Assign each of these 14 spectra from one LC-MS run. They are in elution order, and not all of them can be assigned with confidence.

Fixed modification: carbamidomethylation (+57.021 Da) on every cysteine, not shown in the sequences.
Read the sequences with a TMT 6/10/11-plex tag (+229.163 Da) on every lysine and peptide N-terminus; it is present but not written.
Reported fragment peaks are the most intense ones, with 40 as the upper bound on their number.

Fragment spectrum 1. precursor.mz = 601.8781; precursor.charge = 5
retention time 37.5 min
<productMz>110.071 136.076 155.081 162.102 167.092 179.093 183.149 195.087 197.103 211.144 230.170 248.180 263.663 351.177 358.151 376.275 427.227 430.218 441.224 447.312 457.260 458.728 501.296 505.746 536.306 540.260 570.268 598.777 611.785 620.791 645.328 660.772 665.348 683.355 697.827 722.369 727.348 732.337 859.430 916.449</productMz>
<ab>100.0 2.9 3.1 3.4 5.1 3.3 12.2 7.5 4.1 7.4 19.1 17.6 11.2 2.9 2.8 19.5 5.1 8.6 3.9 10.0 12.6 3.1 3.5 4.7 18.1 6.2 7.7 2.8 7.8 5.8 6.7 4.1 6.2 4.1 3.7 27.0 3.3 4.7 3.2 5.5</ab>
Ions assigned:
376.275  y1+
536.306  y2+
665.348  y3+
722.369  y4+
859.430  y5+
430.218  y5++
916.449  y6+
458.728  y6++
540.260  y7++
645.328  y9++
501.296  b2+
441.224  b6-H3PO4++
505.746  b7-H3PO4++
570.268  b8-H3PO4++
620.791  b9-H3PO4++
660.772  b9-H2O++
697.827  b11-H3PO4++
155.081  internal PG
167.092  internal GH-CO
183.149  internal PL-CO
195.087  internal GH
211.144  internal PL
358.151  internal YGH
110.071  imm(H)
136.076  imm(Y)
230.170  intact tag
Rank 1: RDSSS(+79.97)HEETPGSHPLYGHGECK, probability 35%; alternatively RDSS(+79.97)SHEETPGSHPLYGHGECK, probability 35%; alternatively RDS(+79.97)SSHEETPGSHPLYGHGECK, probability 25%
Source protein: Forkhead box protein P4 (FOXP4, Q8IVH2)
Species: Homo sapiens

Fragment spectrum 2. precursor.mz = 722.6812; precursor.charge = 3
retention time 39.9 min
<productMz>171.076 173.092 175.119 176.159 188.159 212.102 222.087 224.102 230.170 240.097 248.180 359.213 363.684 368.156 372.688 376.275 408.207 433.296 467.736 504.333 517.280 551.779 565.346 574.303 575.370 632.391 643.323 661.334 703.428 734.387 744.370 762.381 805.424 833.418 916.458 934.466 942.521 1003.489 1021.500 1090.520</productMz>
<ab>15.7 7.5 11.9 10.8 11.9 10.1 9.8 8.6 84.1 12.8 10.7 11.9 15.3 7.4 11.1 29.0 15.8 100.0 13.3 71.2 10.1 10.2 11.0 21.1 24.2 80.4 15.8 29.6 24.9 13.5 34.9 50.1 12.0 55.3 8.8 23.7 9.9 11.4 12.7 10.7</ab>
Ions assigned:
376.275  y1+
433.296  y2+
504.333  y3+
575.370  y4+
632.391  y5+
703.428  y6+
359.213  b1+
517.280  b3+
574.303  b4+
661.334  b5+
762.381  b6+
833.418  b7+
934.466  b8+
1021.500  b9+
643.323  b5-H2O+
744.370  b6-H2O+
916.458  b8-H2O+
1003.489  b9-H2O+
1090.520  b10-H2O+
734.387  a6+
805.424  a7+
173.092  internal TA
230.170  intact tag
Rank 1: EGTGSTATSSSS(+79.97)TAGAAGK, probability 40%; alternatively EGTGSTATSSS(+79.97)STAGAAGK, probability 25%; alternatively EGTGSTATSSSST(+79.97)AGAAGK, probability 15%; alternatively EGTGSTATSS(+79.97)SSTAGAAGK, probability 15%
Source protein: Eukaryotic translation initiation factor 3 subunit H (EIF3H, O15372)
Species: Homo sapiens

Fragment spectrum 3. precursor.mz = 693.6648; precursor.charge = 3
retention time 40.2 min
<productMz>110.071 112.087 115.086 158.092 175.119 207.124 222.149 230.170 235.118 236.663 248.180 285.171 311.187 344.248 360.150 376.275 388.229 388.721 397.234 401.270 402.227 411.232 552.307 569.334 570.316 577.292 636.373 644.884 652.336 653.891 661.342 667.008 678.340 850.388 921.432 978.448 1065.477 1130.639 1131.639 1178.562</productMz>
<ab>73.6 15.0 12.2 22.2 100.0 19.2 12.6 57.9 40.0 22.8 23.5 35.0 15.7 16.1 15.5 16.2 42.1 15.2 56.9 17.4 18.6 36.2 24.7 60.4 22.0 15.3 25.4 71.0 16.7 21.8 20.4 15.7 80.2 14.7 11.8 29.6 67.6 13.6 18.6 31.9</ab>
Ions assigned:
175.119  y1+
577.292  y5+
678.340  y6+
850.388  y8+
921.432  y9+
978.448  y10+
1065.477  y11+
1178.562  y12+
222.149  b2++
158.092  y1-NH3+
360.150  y3-NH3+
569.334  b4-H3PO4+
285.171  b4-H3PO4++
402.227  b6-H3PO4++
652.336  b12-H3PO4++
207.124  internal PH-CO
235.118  internal PH
110.071  imm(H)
112.087  imm(R-NH3)
230.170  intact tag
Rank 1: GRGS(+79.97)PHLSGAGDTSISDR, probability 99%
Elemental formula: C78[13C]4H137N27[15N]O33P
Calculated monoisotopic mass: 2077.9745 Da
Intensity explained: 59%
Source protein: Coiled-coil domain-containing protein 9 (CCDC9, Q9Y3X0)
Species: Homo sapiens

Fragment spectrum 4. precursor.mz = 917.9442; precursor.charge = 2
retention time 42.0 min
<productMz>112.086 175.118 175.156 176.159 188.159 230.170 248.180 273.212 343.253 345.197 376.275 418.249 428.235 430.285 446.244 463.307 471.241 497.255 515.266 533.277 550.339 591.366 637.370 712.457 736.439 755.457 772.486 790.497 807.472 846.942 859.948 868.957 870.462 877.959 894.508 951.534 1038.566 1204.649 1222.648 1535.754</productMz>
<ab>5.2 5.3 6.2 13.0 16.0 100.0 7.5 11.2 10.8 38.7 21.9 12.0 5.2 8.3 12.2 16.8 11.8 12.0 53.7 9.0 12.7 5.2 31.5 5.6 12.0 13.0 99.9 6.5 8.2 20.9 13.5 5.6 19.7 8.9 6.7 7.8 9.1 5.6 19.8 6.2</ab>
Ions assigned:
376.275  y1+
463.307  y2+
550.339  y3+
637.370  y4+
736.439  y5+
807.472  y6+
894.508  y7+
951.534  y8+
1038.566  y9+
1222.648  y11+
345.197  b1+
446.244  b2+
428.235  b2-H2O+
515.266  b3-H3PO4+
418.249  a2+
868.957  p-H3PO4++
230.170  intact tag
Rank 1: DTS(+79.97)PSSGSAVSSSK, probability 70%; alternatively DTSPS(+79.97)SGSAVSSSK, probability 25%
Source protein: Periphilin-1 (PPHLN1, Q8NEY8)
Species: Homo sapiens

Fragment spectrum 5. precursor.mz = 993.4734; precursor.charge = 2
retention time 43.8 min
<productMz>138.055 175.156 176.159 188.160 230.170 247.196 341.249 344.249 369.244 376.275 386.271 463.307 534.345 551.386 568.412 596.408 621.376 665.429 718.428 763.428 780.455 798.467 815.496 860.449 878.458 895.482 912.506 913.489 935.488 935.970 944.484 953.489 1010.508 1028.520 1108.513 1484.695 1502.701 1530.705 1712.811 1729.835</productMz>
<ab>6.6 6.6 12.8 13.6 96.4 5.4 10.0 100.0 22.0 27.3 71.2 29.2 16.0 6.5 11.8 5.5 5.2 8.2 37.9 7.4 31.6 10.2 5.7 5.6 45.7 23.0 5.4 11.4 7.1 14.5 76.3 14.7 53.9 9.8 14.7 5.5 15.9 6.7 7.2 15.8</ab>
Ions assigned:
376.275  y1+
463.307  y2+
534.345  y3+
621.376  y4+
718.428  y5+
878.458  y6+
1108.513  y8+
386.271  b1+
596.408  b3+
860.449  y6-H2O+
1502.701  y12-H3PO4+
665.429  b4-H3PO4+
780.455  b5-H3PO4+
895.482  b6-H3PO4+
1010.508  b7-H3PO4+
568.412  a3+
944.484  p-H3PO4++
230.170  intact tag
Rank 1: RPIS(+79.97)DDDCPSASK, probability 99%
Elemental formula: C73[13C]8H135N20[15N]2O31PS
Calculated monoisotopic mass: 1984.9331 Da
Intensity explained: 65%
Source protein: E3 ubiquitin-protein ligase UHRF2 (UHRF2, Q96PU4)
Species: Homo sapiens

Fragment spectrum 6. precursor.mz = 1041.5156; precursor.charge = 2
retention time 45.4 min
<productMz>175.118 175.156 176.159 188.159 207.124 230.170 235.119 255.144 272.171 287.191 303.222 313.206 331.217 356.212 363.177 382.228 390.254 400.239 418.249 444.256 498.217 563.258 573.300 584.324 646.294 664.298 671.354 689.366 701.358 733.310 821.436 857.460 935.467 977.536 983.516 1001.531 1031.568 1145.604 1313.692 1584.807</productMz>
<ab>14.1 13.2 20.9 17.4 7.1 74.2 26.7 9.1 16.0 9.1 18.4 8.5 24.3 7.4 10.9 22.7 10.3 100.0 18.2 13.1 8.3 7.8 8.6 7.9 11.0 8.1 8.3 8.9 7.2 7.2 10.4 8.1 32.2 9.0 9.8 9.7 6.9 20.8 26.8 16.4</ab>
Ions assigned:
175.118  y1+
272.171  y2+
444.256  y4+
573.300  y5+
701.358  y6+
935.467  y8+
1145.604  y10+
1313.692  y12+
1584.807  y15+
331.217  b1+
498.217  b2+
255.144  y2-NH3+
400.239  b2-H3PO4+
584.324  b4-H3PO4+
671.354  b5-H3PO4+
303.222  a1+
207.124  internal PH-CO
235.119  internal PH
363.177  internal PHQ
563.258  internal PHQEA
230.170  intact tag
Rank 1: TS(+79.97)PSSPAPLPHQEATPR, probability 95%
Elemental formula: C84[13C]4H142N24[15N]O31P
Calculated monoisotopic mass: 2081.0146 Da
Intensity explained: 68%
Source protein: Anion exchange protein 2 (SLC4A2, P04920)
Species: Homo sapiens

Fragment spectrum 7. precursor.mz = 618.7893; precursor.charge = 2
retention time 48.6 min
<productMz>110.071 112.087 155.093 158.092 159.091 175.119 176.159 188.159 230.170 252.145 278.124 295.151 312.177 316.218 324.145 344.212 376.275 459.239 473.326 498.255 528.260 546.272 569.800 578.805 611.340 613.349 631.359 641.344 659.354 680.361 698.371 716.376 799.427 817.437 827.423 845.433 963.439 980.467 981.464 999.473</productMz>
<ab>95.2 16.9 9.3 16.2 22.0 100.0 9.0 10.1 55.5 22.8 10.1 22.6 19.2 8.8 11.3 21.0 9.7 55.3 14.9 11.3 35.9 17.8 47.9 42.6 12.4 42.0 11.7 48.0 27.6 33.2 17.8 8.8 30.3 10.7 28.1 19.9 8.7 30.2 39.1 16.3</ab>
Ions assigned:
175.119  y1+
312.177  y2+
498.255  y3+
611.340  y4+
344.212  b1+
459.239  b2+
158.092  y1-NH3+
295.151  y2-NH3+
680.361  y5-H3PO4+
528.260  b3-H3PO4+
641.344  b4-H3PO4+
827.423  b5-H3PO4+
316.218  a1+
569.800  p-H3PO4++
324.145  internal WH
110.071  imm(H)
112.087  imm(R-NH3)
159.091  imm(W)
230.170  intact tag
Rank 1: NDS(+79.97)LWHR, probability 99%
Elemental formula: C48[13C]4H79N15[15N]O17P
Calculated monoisotopic mass: 1235.5651 Da
Intensity explained: 62%
Source protein: Mitochondrial fission factor (MFF, Q9GZY8)
Species: Homo sapiens

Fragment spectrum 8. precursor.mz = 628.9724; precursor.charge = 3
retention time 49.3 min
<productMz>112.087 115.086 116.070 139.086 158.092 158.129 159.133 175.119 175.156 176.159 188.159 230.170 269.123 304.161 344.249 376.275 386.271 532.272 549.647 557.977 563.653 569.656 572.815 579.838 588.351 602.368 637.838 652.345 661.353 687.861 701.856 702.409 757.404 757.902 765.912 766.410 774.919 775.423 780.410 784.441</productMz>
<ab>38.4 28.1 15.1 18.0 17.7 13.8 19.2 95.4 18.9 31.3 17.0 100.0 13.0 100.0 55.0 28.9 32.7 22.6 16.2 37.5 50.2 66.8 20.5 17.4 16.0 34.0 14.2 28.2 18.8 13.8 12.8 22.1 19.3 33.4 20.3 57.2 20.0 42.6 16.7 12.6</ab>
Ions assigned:
175.119  y1+
304.161  y2+
532.272  y4+
386.271  b1+
158.092  y1-NH3+
602.368  b3-H3PO4+
112.087  imm(R-NH3)
230.170  intact tag
Rank 1: RS(+79.97)FS(+79.97)KEVEER, probability 99%
Elemental formula: C69[13C]8H129N19[15N]2O29P2
Calculated monoisotopic mass: 1883.8949 Da
Intensity explained: 35%
Source protein: Eukaryotic translation initiation factor 4 gamma 1 (EIF4G1, Q04637)
Species: Homo sapiens

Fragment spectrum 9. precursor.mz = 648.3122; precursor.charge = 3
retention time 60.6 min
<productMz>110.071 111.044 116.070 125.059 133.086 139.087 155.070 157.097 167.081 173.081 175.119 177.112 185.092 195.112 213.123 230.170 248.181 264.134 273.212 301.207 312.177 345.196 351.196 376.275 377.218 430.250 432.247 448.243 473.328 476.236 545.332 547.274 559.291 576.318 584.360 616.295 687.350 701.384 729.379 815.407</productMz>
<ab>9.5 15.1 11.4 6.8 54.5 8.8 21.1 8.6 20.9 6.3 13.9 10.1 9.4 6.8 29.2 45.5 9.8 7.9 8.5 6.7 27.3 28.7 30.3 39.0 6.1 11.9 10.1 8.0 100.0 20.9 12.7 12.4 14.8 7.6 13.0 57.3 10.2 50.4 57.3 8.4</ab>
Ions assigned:
376.275  y1+
473.328  y2+
345.196  b1+
476.236  b2+
547.274  b3+
584.360  y3-H2O+
616.295  b4-H3PO4+
729.379  b5-H3PO4+
448.243  a2+
157.097  internal PS-CO
167.081  internal PS-H2O
185.092  internal PS
230.170  intact tag
Rank 1: DMAS(+79.97)LPSESNEPK, probability 95%
Elemental formula: C73[13C]8H134N17[15N]2O31PS
Calculated monoisotopic mass: 1941.9161 Da
Intensity explained: 50%
Source protein: SEC23-interacting protein (SEC23IP, Q9Y6Y8)
Species: Homo sapiens

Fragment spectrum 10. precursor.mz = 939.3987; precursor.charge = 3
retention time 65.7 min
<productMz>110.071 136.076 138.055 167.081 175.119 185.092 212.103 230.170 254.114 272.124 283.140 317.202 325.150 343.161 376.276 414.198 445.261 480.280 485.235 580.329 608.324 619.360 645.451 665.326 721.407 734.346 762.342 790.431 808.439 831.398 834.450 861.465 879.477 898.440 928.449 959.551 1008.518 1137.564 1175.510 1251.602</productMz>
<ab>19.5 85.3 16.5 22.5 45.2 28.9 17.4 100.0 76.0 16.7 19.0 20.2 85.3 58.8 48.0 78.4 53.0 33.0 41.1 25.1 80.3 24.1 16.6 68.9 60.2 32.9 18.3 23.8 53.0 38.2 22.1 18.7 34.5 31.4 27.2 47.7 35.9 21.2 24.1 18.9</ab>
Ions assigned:
175.119  y1+
665.326  y5+
317.202  b1+
445.261  b2+
608.324  b3+
721.407  b4+
808.439  b5+
879.477  b6+
1008.518  b7+
1137.564  b8+
1251.602  b9+
734.346  y6-H3PO4+
831.398  y7-H3PO4+
928.449  y8-H3PO4+
1175.510  y10-H3PO4+
790.431  b5-H2O+
861.465  b6-H2O+
580.329  a3+
136.076  imm(Y)
230.170  intact tag
Rank 1: SQYLSAEENYESCPPS(+79.97)PYTER, probability 90%
Elemental formula: C115[13C]4H176N28[15N]O46PS
Calculated monoisotopic mass: 2815.1887 Da
Intensity explained: 55%
Source protein: Low-density lipoprotein receptor-related protein 6 (LRP6, O75581)
Species: Homo sapiens

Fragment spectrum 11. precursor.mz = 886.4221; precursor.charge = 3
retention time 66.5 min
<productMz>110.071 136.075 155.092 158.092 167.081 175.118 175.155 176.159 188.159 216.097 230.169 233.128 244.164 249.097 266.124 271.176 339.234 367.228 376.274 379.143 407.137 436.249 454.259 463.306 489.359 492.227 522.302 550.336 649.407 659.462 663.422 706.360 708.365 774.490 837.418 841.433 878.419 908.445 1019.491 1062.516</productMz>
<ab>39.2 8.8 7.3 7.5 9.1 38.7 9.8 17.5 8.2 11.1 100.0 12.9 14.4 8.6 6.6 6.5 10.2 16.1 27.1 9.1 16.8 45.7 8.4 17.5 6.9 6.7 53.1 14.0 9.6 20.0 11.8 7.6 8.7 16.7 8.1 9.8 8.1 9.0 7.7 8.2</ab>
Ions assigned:
175.118  y1+
522.302  y4+
708.365  y6+
908.445  y8+
841.433  y13++
1062.516  y17++
367.228  b1+
158.092  y1-NH3+
271.176  y2-NH3+
436.249  b2-H3PO4+
878.419  b6-H3PO4+
1019.491  b15-H3PO4++
339.234  a1+
110.071  imm(H)
136.075  imm(Y)
230.169  intact tag
Rank 1: HS(+79.97)PTEDEESAKAEADAYIR, probability 70%; alternatively HSPT(+79.97)EDEESAKAEADAYIR, probability 15%
Source protein: Microtubule-associated protein 1B (MAP1B, P46821)
Species: Homo sapiens

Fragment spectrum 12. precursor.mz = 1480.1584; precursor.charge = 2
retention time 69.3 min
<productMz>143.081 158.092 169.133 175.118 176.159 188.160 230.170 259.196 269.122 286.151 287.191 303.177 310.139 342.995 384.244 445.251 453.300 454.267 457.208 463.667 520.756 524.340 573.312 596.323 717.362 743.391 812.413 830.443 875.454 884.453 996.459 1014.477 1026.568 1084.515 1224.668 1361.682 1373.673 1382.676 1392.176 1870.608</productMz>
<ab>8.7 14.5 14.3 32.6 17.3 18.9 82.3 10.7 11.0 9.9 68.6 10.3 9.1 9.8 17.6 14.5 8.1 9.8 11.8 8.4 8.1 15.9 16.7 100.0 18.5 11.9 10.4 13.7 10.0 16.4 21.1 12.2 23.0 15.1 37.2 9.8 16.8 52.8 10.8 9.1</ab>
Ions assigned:
175.118  y1+
303.177  y3+
445.251  y5+
573.312  y7+
717.362  y9+
830.443  y10+
1026.568  y12+
1224.668  y14+
884.453  y18++
287.191  b1+
384.244  b2+
596.323  b4+
743.391  b5+
158.092  y1-NH3+
286.151  y3-NH3+
875.454  y18-H2O++
812.413  b6-H3PO4+
259.196  a1+
453.300  a3+
143.081  internal AA
310.139  internal PPD
454.267  internal PVLGS
457.208  internal PPDF
230.170  intact tag
Rank 1: GPPDFS(+79.97)S(+79.97)DEEREPTPVLGSGAAAAGR, probability 65%; alternatively GPPDFSS(+79.97)DEEREPT(+79.97)PVLGSGAAAAGR, probability 15%; alternatively GPPDFS(+79.97)SDEEREPT(+79.97)PVLGSGAAAAGR, probability 15%
Source protein: Lamina-associated polypeptide 2, isoform alpha (TMPO, P42166)
Species: Homo sapiens

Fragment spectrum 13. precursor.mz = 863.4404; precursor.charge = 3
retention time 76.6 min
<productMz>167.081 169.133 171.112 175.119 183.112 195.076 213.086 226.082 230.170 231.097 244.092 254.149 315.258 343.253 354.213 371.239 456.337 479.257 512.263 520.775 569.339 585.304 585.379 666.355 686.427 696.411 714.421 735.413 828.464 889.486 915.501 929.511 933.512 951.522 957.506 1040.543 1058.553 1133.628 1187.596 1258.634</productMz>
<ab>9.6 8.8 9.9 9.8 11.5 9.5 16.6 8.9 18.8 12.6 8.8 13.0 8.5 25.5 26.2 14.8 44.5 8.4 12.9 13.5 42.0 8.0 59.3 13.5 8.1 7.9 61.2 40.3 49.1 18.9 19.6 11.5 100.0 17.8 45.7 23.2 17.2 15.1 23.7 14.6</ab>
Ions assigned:
175.119  y1+
371.239  y3+
569.339  y5+
343.253  b1+
456.337  b2+
585.379  b3+
714.421  b4+
828.464  b5+
957.506  b6+
1058.553  b7+
1187.596  b8+
1258.634  b9+
354.213  y3-NH3+
735.413  y7-H3PO4+
933.512  y9-H3PO4+
1133.628  y11-H3PO4+
696.411  b4-H2O+
1040.543  b7-H2O+
315.258  a1+
686.427  a4+
929.511  a6+
171.112  internal AV
213.086  internal ET-H2O
226.082  internal EN-H2O
231.097  internal ET
244.092  internal EN
230.170  intact tag
Rank 1: LLEENETEAVTVPTPS(+79.97)PTPVR, probability 95%
Elemental formula: C107[13C]4H184N26[15N]O41P
Calculated monoisotopic mass: 2587.2985 Da
Intensity explained: 81%
Source protein: BAR/IMD domain-containing adapter protein 2-like 1 (BAIAP2L1, Q9UHR4)
Species: Homo sapiens

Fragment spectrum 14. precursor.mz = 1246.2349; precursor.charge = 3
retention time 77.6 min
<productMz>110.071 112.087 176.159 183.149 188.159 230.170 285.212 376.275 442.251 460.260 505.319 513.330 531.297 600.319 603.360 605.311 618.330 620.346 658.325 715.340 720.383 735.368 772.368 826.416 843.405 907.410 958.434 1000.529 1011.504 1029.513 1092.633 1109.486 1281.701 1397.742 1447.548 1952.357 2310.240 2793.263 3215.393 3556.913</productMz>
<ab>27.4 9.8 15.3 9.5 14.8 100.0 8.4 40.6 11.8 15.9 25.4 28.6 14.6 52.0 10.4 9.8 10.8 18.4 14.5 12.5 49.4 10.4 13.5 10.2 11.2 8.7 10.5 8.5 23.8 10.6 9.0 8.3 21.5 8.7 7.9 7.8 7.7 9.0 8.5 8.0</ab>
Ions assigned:
376.275  y1+
513.330  y2+
1281.701  y9+
460.260  b2+
531.297  b3+
442.251  b2-H2O+
600.319  b4-H3PO4+
826.416  b6-H3PO4+
110.071  imm(H)
230.170  intact tag
Rank 1: TEAS(+79.97)PESMLS(+79.97)PSHGSNPIEDPLEAETQHK, probability 25%; alternatively TEASPES(+79.97)MLS(+79.97)PSHGSNPIEDPLEAETQHK, probability 20%; alternatively TEAS(+79.97)PES(+79.97)MLSPSHGSNPIEDPLEAETQHK, probability 10%; alternatively TEAS(+79.97)PESMLSPSHGS(+79.97)NPIEDPLEAETQHK, probability 10%; alternatively something unlisted, probability 35%

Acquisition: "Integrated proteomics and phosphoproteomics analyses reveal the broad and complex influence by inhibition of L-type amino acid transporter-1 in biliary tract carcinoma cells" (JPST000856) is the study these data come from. The specimen is from Homo sapiens. Conditions of this sample: strain: KKU-100; material: biliary tract cancer cells; extract: IMAC phosphopeptide enrichment. Enzymatic digestion was performed using trypsin. Measurements were performed with Q Exactive as the instrument.